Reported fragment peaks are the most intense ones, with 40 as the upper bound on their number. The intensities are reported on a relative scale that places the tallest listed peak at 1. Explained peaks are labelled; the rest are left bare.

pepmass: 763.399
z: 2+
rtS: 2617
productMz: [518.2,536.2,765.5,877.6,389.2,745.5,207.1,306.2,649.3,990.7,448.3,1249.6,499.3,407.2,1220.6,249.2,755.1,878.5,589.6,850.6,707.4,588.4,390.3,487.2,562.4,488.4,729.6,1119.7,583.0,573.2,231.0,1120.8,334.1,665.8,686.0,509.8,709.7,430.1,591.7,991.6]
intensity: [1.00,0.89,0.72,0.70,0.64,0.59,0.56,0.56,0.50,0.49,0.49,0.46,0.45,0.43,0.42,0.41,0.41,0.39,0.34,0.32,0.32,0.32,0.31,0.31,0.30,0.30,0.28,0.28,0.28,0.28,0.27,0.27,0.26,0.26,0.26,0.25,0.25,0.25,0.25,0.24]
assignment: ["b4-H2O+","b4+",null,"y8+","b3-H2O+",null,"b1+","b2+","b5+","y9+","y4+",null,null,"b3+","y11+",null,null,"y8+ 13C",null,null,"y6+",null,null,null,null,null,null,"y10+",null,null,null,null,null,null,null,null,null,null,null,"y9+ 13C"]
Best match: [+43.0058]-YVTEIIGMQSITK
Confidence: high
Molecular formula: C67H112N16O22S | Monoisotopic mass: 1524.7858 Da | Matched intensity: 49% | Measured neutral mass: 1524.783 Da | Order taken from the database: I6-G7, M8-Q9, S10-K13

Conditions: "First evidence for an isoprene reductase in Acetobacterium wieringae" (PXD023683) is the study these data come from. Sample conditions: organism: enrichment culture (Acetobacterium wieringae and Comamonas sp.); material: cells; medium: H2/bicarbonate minimal medium; treatment: isoprene; time: 10 days. Protease used: trypsin. For these measurements the instrument was Orbitrap Fusion Lumos and fragmentation was done by HCD. Fragment masses are of low resolution, good to about 0.5 m/z.